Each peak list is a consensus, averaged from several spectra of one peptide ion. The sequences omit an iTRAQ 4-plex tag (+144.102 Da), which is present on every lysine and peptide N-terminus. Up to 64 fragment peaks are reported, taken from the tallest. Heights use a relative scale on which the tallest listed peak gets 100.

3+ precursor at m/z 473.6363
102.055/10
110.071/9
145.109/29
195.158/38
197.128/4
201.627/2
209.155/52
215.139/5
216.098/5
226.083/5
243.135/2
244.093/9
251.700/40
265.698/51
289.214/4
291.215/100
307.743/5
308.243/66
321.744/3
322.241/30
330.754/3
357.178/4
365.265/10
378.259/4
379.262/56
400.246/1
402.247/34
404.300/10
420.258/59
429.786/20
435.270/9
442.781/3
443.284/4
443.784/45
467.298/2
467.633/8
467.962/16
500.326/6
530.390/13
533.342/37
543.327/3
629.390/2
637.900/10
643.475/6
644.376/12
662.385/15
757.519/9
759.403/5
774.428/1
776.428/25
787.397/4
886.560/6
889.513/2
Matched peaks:
- 291.215: y1 +K
- 420.258: y2 +E
- 533.342: y3 +L
- 662.385: y4 +E
- 776.428: y5 +N
- 889.513: y6 +I
- 209.155: b1++ +K
- 530.390: b2 +L
- 265.698: b2++
- 643.475: b3 +I
- 322.241: b3++
- 757.519: b4 +N
- 379.262: b4++
- 886.560: b5 +E
- 443.784: b5++
- 500.326: b6++ +L
- 402.247: y2-H2O
- 201.627: y2-H2O++
- 644.376: y4-H2O
- 759.403: y5-NH3
- 435.270: b5-NH3++
- 467.633: prec-H2O+++
- 467.962: prec-NH3+++
- 215.139: int. EL-CO
- 216.098: int. NE-CO
- 226.083: int. NE-H2O
- 243.135: int. EL
- 244.093: int. NE
- 357.178: int. INE
- 102.055: immonium E
- 145.109: cleaved tag
Suggested sequence: KLINELEK
Chance of being right: 99%
Calculated mass: 1417.8870 Da | Explained intensity: 73% | Order taken from the database: none

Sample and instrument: Sample: Plasmodium falciparum. The peptide ions were fragmented by HCD.